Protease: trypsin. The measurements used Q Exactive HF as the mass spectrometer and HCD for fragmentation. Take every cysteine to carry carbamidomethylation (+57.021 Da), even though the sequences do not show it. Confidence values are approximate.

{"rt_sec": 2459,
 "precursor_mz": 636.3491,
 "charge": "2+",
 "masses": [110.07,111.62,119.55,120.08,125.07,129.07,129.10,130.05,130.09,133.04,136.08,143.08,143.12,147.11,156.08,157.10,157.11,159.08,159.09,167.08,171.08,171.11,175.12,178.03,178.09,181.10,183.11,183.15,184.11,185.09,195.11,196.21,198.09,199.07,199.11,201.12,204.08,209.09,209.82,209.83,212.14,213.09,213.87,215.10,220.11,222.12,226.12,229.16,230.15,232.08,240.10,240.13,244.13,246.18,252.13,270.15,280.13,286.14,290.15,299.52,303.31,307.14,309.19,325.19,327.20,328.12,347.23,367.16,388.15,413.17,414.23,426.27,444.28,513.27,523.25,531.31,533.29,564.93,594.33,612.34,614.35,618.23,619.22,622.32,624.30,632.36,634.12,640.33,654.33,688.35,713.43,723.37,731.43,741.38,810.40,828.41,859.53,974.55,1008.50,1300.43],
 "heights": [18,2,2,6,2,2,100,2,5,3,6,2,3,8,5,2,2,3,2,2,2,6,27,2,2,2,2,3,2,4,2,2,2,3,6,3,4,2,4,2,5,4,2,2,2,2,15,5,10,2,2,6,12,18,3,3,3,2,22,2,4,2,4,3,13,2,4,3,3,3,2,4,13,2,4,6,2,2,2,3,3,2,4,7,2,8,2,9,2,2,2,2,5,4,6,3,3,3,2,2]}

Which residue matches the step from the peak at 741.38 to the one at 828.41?
gap=87.03; residue=serine (S); residue mass=87.03

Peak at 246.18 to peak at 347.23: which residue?
The residue mass of threonine (T) is 101.05, which matches the gap of 101.05.

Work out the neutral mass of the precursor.
Taking the proton mass 1.00728 off the m/z and then multiplying by 2 gives 1270.684 Da.

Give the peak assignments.
246.18 is y2 +KV; 347.23 is y3 +T; 444.28 is y4 +P; 531.31 is y5 +S; 632.36 is y6 +T; 731.43 is y7 +V; 859.53 is y8 +K; 974.55 is y9 +D; 199.07 is b2 +[-17.0265]-QS; 413.17 is b4 +VD; 640.33 is b6 +KV; 741.38 is b7 +T; 828.41 is b8 +S; 229.16 is y2-NH3; 426.27 is y4-H2O; 614.35 is y6-H2O; 713.43 is y7-H2O; 280.13 is b3-H2O; 523.25 is b5-H2O; 622.32 is b6-H2O; 723.37 is b7-H2O; 810.40 is b8-H2O; 1008.50 is b10-H2O; 171.08 is a2; 270.15 is a3; 612.34 is a6; 286.14 is internal-TSP; 309.19 is internal-PTK-H2O; 327.20 is internal-PTK; 414.23 is internal-SPTK

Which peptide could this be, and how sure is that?
[-17.0265]-QSVDKVTSPTKV
Match probability: 99%

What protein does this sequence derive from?
Caldesmon 1 (Cald1, E9QA15), residues 757 to 768.

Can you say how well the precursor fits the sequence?
With a calculated m/z of 636.3457, the error comes to +5.3 ppm.

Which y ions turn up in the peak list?
y2, y3, y4, y5, y6, y7, y8 and y9.